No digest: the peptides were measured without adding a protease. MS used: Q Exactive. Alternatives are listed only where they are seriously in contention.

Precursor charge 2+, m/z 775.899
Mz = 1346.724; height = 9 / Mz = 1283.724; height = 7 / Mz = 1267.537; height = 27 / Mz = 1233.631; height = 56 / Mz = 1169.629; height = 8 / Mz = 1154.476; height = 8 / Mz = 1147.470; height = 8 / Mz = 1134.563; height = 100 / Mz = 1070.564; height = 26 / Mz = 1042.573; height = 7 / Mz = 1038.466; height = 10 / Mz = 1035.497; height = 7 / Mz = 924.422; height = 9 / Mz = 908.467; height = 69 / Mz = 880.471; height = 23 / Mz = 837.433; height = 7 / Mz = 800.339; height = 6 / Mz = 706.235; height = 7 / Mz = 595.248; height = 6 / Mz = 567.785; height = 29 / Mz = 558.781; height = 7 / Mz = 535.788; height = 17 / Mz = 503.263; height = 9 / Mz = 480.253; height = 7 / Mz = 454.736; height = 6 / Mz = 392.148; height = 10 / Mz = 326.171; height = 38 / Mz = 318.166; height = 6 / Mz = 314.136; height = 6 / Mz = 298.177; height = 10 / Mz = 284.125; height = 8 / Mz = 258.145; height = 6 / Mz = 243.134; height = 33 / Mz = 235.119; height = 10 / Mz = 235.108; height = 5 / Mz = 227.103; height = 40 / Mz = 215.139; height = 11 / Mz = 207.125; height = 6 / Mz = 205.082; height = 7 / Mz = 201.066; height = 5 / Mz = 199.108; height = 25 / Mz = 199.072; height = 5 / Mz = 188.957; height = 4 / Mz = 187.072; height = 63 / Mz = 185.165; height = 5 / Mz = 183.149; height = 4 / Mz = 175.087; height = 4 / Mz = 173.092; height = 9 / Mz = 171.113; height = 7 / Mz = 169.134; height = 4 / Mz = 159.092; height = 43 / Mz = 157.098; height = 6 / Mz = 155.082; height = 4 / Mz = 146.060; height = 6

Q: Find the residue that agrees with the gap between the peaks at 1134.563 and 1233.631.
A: The separation is 99.068, consistent with valine (V) at residue mass 99.068.

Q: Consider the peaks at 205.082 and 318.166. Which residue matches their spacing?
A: The observed gap, 113.084, agrees with the residue mass of leucine or isoleucine (L/I), 113.084.

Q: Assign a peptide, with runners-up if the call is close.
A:
1. VGTIRYM[+15.9949]APEVLEG (near certain, 99%)

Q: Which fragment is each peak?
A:
  205.082 y2
  318.166 y3
  157.098 b2
  258.145 b3
  837.433 b7
  908.467 b8
  454.736 b8++
  503.263 b9++
  1134.563 b10
  567.785 b10++
  1233.631 b11
  1346.724 b12
  187.072 y2-H2O
  1070.564 b10-CH4SO
  558.781 b10-H2O++
  1169.629 b11-CH4SO
  880.471 a8
  199.108 internal PE-CO
  215.139 internal TI
  227.103 internal PE
  243.134 internal LE
  326.171 internal PEV

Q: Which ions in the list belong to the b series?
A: b2, b3, b7, b8, b9, b10, b11 and b12.